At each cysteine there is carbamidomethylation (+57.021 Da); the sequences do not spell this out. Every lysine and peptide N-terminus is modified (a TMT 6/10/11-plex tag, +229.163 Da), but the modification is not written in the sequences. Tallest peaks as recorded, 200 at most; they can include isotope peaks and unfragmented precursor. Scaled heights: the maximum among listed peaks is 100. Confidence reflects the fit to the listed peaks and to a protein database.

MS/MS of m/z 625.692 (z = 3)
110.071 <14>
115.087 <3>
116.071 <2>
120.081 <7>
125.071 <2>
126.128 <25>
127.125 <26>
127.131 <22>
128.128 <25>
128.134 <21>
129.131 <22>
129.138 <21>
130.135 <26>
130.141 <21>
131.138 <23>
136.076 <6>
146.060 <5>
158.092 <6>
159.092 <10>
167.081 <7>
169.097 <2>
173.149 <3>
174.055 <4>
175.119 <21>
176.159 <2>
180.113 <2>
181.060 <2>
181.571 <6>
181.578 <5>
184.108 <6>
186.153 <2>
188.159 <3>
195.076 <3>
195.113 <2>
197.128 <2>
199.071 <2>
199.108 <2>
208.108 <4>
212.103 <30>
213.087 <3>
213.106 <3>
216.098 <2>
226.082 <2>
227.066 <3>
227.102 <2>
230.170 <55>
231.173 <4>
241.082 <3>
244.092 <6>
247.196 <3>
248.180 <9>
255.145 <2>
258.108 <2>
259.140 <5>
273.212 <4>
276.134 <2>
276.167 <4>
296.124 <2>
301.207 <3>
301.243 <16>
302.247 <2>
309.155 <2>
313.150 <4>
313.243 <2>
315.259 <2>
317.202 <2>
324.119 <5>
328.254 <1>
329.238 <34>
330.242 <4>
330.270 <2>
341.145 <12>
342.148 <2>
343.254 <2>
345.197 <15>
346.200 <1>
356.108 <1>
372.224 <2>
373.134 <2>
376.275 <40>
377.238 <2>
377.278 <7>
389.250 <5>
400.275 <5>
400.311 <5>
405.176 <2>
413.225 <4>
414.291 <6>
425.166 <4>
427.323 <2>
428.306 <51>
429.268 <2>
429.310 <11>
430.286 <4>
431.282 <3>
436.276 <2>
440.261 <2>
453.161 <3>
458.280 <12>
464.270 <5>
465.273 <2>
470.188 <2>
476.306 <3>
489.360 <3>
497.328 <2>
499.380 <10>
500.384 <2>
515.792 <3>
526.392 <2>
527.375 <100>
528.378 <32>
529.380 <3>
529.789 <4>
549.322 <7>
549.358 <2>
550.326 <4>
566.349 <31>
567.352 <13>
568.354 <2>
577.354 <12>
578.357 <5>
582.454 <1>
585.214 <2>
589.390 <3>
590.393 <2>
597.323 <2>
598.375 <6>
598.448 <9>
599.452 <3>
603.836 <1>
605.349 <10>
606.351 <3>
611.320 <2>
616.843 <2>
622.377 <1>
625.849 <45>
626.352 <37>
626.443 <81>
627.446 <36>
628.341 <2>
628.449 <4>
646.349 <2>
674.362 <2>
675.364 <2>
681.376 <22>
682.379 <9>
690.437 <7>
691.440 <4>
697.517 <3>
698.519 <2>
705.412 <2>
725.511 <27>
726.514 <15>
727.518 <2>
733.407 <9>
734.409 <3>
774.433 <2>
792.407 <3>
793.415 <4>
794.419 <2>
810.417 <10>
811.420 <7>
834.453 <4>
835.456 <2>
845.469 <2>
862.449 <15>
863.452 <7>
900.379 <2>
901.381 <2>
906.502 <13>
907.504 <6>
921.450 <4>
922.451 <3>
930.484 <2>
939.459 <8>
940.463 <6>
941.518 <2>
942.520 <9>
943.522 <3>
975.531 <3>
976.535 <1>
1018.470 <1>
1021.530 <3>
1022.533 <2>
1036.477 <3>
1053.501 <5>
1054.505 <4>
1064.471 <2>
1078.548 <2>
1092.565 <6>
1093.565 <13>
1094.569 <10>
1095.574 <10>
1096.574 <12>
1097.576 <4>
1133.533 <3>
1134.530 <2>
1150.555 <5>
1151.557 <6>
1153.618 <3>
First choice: VVVVVPNEEDW[+3.9949]K
Match confidence: 90%
PTMs: oxidation to kynurenine on W11 | Chemical formula: C80[13C]8H141N17[15N]2O25 | Monoisotopic mass: 1874.0555 Da | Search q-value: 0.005 | Organism: Mus musculus | Residues whose order the peaks leave open: none
Matched peaks:
* 126.128 = reporter ion
* 127.125 = reporter ion
* 127.131 = reporter ion
* 128.128 = reporter ion
* 128.134 = reporter ion
* 129.131 = reporter ion
* 129.138 = reporter ion
* 130.135 = reporter ion
* 130.141 = reporter ion
* 131.138 = reporter ion
* 159.092 = imm(W)
* 184.108 = PN-CO internal
* 197.128 = VP internal
* 212.103 = PN internal
* 213.106 = PN internal 13C
* 216.098 = NE-CO internal
* 226.082 = NE-H2O internal
* 230.170 = whole tag
* 231.173 = whole tag 13C
* 244.092 = NE internal
* 301.243 = a1
* 302.247 = a1 13C
* 329.238 = b1
* 330.242 = b1 13C
* 341.145 = PNE internal
* 342.148 = PNE internal 13C
* 373.134 = NEE internal
* 376.275 = y1
* 377.278 = y1 13C
* 400.311 = a2
* 428.306 = b2
* 429.310 = b2 13C
* 470.188 = PNEE internal
* 499.380 = a3
* 500.384 = a3 13C
* 527.375 = b3
* 528.378 = b3 13C
* 529.380 = b3 13C2
* 549.322 = y2-NH3
* 550.326 = y2-NH3 13C
* 566.349 = y2
* 567.352 = y2 13C
* 568.354 = y2 13C2
* 585.214 = PNEED internal
* 681.376 = y3
* 682.379 = y3 13C
* 697.517 = a5
* 698.519 = a5 13C
* 725.511 = b5
* 726.514 = b5 13C
* 727.518 = b5 13C2
* 792.407 = y4-H2O
* 810.417 = y4
* 811.420 = y4 13C
* 921.450 = y5-H2O
* 922.451 = y5-H2O 13C
* 939.459 = y5
* 940.463 = y5 13C
* 1036.477 = y6-NH3
* 1053.501 = y6
* 1054.505 = y6 13C
* 1133.533 = y7-NH3
* 1134.530 = y7-NH3 13C
* 1150.555 = y7
* 1151.557 = y7 13C

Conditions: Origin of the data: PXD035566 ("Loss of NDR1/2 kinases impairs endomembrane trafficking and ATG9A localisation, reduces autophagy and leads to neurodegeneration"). Source species: Mus musculus. Protease for the digest: trypsin. Mass spectrometer: Orbitrap Eclipse. Fragmentation method: HCD.